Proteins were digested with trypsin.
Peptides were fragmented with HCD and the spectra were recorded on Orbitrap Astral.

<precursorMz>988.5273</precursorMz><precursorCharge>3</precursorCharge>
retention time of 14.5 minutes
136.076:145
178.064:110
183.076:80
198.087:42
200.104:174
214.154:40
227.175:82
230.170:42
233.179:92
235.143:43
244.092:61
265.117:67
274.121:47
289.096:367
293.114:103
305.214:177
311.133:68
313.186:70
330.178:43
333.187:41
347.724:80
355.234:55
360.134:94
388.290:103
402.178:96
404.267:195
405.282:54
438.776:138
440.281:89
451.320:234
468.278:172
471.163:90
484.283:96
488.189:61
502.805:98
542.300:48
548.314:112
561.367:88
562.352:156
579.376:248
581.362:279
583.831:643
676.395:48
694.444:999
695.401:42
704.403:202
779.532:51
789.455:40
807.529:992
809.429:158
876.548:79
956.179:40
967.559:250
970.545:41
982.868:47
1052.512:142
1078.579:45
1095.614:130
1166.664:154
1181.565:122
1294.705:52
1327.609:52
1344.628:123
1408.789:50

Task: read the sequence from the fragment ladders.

Since the precursor at m/z 988.5273 has charge 3+, its neutral mass is 2962.560 Da.

Here is the y series, read from the C-terminus and starting from water plus a proton (19.018):
y1 451.320: +432.302 = K(+304.21)
y2 579.376: +128.056 = Q
y4 809.429: +230.053 = maybe D + D
y6 1052.512: +243.083 = a gap consistent with D + Q, or E + N, or G + W
y7 1181.565: +129.053 = E
y8 1344.628: +163.063 = Y
Whole peptide (MH+) minus the last y ion: 1618.94 = residues not identified by this step

With a proton (1.007) as the starting point, the b ladder from the N-terminus reads:
b1 468.278: +467.271 = Y with the terminal +304.21
b2 581.362: +113.084 = L/I
b3 694.444: +113.082 = L/I
b4 807.529: +113.085 = L/I
b5 967.559: +160.030 = C(+57.02)
b6 1095.614: +128.055 = Q
b7 1166.664: +71.050 = A
b8 1294.705: +128.041 = Q

b 1294.705 plus y 1344.628 differs from the neutral mass plus two protons by 325.24 = residues not identified by this step

That gives (tmtpro)-YLLLC(cam)QAQ(325.24 Da)YE(243.083 Da)(230.053 Da)QK(tmtpro); these steps do not settle the rest. Each L may be isoleucine.

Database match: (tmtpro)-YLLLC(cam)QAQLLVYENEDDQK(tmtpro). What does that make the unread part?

Gap 325.24 -> LLV (325.237)
Gap 243.083 -> NE (243.086)
Gap 230.053 -> DD (230.054)
Peptide mass: 2962.561 Da (calculated).

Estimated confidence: 0.99
Fragment matches:
- 136.08: immonium Y
- 200.10: int(QA)
- 227.18: int(LL)
- 244.09: int(EN)
- 265.12: int(YE-CO)
- 274.12: int(LC(cam))
- 289.10: int(C(cam)Q)
- 293.11: int(YE)
- 305.21: cleaved tag
- 313.19: int(AQL)
- 355.23: int(QLL)
- 360.13: int(C(cam)QA)
- 402.18: int(LC(cam)Q)
- 440.28: a(1)
- 451.32: y(1)
- 468.28: b(1)
- 488.19: int(C(cam)QAQ)
- 561.37: y(2)-H2O
- 562.35: y(2)-NH3
- 579.38: y(2)
- 581.36: b(2)
- 676.40: y(3)-H2O
- 694.44: b(3)
- 779.53: a(4)
- 807.53: b(4)
- 809.43: y(4)
- 967.56: b(5)
- 1052.51: y(6)
- 1078.58: b(6)-NH3
- 1095.61: b(6)
- 1166.66: b(7)
- 1181.57: y(7)
- 1294.71: b(8)
- 1327.61: y(8)-NH3
- 1344.63: y(8)